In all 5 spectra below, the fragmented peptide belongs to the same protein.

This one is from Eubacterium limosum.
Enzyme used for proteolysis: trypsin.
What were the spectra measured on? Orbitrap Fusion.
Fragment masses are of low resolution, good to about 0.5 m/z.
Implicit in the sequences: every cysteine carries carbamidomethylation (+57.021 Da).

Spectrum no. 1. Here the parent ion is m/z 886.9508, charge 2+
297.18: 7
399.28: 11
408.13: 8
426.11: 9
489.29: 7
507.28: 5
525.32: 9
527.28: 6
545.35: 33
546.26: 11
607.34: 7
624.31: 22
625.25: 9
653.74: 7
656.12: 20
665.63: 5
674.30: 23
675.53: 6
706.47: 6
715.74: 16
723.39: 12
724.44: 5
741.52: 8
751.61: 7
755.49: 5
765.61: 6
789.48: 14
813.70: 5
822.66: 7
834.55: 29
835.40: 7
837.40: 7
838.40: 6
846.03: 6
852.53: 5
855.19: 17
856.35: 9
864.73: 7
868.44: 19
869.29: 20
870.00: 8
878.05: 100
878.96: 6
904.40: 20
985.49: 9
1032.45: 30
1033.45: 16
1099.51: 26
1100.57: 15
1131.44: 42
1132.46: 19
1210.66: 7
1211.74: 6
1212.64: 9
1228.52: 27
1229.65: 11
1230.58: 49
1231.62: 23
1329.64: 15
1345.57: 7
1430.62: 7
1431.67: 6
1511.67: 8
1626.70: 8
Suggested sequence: ENVTVVVKDDEPSVDK
Reliability: 99%
Not ruled out: -
Identified fragments: b4-H2O (426.11), b5-H2O (525.32), y5-H2O (527.28), y5 (545.35), y5 iso1 (546.26), b6-H2O (624.31), y6 (674.30), y13 2+ (715.74), b7-H2O (723.39), b7 (741.52), y14 2+ (765.61), y7 (789.48), y15 2+ (822.66), b8-NH3 (852.53), precursor-H2O 2+ (878.05), y8 (904.40), y9 (1032.45), y9 iso1 (1033.45), b10 (1099.51), b10 iso1 (1100.57), y10 (1131.44), y10 iso1 (1132.46), b11-H2O (1210.66), b11-H2O iso1 (1211.74), y11-H2O (1212.64), b11 (1228.52), b11 iso1 (1229.65), y11 (1230.58), y11 iso1 (1231.62), y12 (1329.64), y13 (1430.62), y13 iso1 (1431.67), b14 (1511.67), b15 (1626.70)

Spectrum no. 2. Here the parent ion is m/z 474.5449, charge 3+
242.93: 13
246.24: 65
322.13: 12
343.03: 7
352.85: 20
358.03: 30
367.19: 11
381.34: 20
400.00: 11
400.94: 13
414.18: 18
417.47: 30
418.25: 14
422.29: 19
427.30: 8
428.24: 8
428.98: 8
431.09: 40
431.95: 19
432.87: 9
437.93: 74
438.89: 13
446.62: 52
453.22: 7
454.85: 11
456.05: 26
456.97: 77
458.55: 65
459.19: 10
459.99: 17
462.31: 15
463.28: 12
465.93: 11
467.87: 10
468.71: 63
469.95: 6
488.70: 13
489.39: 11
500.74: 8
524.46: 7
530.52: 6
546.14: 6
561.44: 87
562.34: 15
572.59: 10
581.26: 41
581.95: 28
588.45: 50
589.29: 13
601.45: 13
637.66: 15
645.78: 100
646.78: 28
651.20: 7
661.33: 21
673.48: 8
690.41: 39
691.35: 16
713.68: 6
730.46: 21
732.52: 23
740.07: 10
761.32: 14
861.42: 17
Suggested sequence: MEREDAEDAEVK
Reliability: 99%
Not ruled out: -
Identified fragments: y2 (246.24), y7 2+ (381.34), b3 (417.47), y11 3+ or b7 2+ (431.09), y4 (446.62), precursor-H2O 3+ (468.71), b9 2+ (524.46), b4 (546.14), y5 (561.44), y5 iso1 (562.34), y10 2+ (581.26), y11 2+ (645.78), b5 (661.33), y6 (690.41), y6 iso1 (691.35), b6 (732.52), y7 (761.32), b7 (861.42)

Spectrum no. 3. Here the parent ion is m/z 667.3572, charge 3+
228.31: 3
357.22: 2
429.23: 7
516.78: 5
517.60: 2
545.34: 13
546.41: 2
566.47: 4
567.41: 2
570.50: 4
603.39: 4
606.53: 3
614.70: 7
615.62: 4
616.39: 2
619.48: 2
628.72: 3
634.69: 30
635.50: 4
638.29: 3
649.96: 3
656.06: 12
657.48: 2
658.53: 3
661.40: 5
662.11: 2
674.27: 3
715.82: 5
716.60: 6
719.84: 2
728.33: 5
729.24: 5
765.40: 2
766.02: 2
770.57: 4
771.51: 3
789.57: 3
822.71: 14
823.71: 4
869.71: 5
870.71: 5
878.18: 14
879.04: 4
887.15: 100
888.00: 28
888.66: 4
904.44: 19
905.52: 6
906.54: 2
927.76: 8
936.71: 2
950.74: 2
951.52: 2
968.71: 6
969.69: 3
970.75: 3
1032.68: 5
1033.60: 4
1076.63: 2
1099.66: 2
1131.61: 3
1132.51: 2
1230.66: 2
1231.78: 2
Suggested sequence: VKENVTVVVKDDEPSVDK
Reliability: 99%
Not ruled out: -
Identified fragments: b2 (228.31), b3 (357.22), y9 2+ (516.78), y5 (545.34), y5 iso1 (546.41), y10 2+ (566.47), b5 (570.50), b11 2+ (606.53), y17 3+ (634.69), b7 (770.57), y7 (789.57), y15 2+ (822.71), b8 (869.71), y16-H2O 2+ (878.18), y16 2+ (887.15), y8 (904.44), y8 iso1 (905.52), b17 2+ (927.76), b9 (968.71), b9 iso1 (969.69), y9 (1032.68), y9 iso1 (1033.60), y10 (1131.61), y10 iso1 (1132.51), y11 (1230.66), y11 iso1 (1231.78)

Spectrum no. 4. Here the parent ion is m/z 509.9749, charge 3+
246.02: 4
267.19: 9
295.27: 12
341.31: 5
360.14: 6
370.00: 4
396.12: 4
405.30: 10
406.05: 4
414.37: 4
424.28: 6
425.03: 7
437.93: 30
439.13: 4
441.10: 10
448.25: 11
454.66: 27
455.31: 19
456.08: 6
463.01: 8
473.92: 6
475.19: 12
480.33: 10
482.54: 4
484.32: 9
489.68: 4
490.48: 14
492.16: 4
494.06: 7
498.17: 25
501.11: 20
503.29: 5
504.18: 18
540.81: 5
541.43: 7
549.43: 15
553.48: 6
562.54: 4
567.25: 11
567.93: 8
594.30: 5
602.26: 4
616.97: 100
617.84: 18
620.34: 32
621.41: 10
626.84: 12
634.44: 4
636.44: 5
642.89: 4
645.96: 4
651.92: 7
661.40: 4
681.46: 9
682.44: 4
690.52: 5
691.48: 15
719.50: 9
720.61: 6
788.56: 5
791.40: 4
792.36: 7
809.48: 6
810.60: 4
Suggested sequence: KVLLAGVGAVATTAEK
Reliability: 99%
Not ruled out: -
Identified fragments: b9 2+ (405.30), y4 (448.25), y10 2+ (473.92), b11 2+ (490.48), precursor-H2O 3+ (504.18), y5 (549.43), y6 (620.34), y6 iso1 (621.41), b14 2+ (626.84), b7 (681.46), b7 iso1 (682.44), b15 2+ or y15-H2O 2+ (691.48), y7 (719.50), b9 (809.48), b9 iso1 (810.60)

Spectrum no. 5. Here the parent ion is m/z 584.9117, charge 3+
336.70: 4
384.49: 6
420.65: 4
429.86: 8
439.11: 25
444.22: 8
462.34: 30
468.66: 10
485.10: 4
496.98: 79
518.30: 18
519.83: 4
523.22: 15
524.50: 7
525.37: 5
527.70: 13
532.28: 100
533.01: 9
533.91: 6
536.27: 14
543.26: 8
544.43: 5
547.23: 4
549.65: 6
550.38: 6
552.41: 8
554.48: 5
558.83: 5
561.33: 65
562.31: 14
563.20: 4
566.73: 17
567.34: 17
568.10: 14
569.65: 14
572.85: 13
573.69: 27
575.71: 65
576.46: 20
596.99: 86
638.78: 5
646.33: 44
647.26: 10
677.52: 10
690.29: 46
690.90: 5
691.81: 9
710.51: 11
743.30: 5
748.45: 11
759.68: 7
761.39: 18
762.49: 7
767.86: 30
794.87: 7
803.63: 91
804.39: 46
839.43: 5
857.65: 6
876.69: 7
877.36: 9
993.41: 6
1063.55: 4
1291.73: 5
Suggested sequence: M[+15.9949]EREDAEDAEVKDAE
Reliability: 99%
Not ruled out: -
Identified fragments: y8-H2O 2+ (429.86), b7 2+ or y8 2+ (439.11), y4-H2O (444.22), y4 (462.34), b8 2+ (496.98), b9-H2O 2+ (523.22), b9 2+ (532.28), y14 3+ or b14 3+ (536.27), y5-H2O (543.26), y5 (561.33), b10 2+ (596.99), b11 2+ (646.33), y6 (690.29), b12 2+ (710.51), b6 (748.45), y7 (761.39), y7 iso1 (762.49), b13 2+ (767.86), y14 2+ or b14 2+ (803.63), b7 (877.36), b9 (1063.55)

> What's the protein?
Phasin family protein (B2M23_01605, A0AAC9QRB7).

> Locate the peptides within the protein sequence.
KVLLAGVGAVATTAEK (12-27), VKENVTVVVKDDEPSVDK (61-78), ENVTVVVKDDEPSVDK (63-78), MEREDAEDAEVK (101-112), MEREDAEDAEVKDAE (101-115).

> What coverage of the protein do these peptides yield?
Covered residues: 49/115 (43%).